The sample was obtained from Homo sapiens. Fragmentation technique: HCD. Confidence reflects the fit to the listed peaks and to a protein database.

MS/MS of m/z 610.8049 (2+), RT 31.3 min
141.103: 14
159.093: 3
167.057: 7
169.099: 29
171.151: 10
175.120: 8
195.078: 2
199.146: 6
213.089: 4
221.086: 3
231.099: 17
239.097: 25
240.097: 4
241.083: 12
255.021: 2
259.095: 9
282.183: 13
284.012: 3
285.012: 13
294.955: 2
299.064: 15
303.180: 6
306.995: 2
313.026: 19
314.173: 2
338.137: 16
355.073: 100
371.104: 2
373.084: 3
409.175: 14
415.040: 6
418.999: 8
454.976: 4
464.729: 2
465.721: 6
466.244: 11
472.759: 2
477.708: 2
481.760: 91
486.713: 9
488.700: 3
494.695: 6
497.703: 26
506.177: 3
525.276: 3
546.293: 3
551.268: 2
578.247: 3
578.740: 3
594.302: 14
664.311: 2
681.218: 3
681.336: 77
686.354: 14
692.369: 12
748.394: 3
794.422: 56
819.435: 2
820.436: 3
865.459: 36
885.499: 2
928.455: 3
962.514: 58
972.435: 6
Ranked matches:
  EEPALSQYQR, probability 99%
Modifications: none
Precursor mass error: +9.8 ppm
Bond coverage: 8 of 9
Protein: Nuclear pore complex protein Nup88 (NUP88, Q99567)
Observed mass: 1219.595 Da
Peak identities:
- int. PA-CO, 141.103
- int. PA, 169.099
- y(1), 175.120
- a(2), 231.099
- b(2)-H2O, 241.083
- b(2), 259.095
- int. PAL, 282.183
- y(2), 303.180
- b(3)-H2O, 338.137
- b(4)-H2O, 409.175
- y(3), 466.244
- y(8)-H2O 2+, 472.759
- y(8) 2+, 481.760
- y(4), 594.302
- y(5)-NH3, 664.311
- y(5), 681.336
- y(6), 794.422
- y(7), 865.459
- y(8), 962.514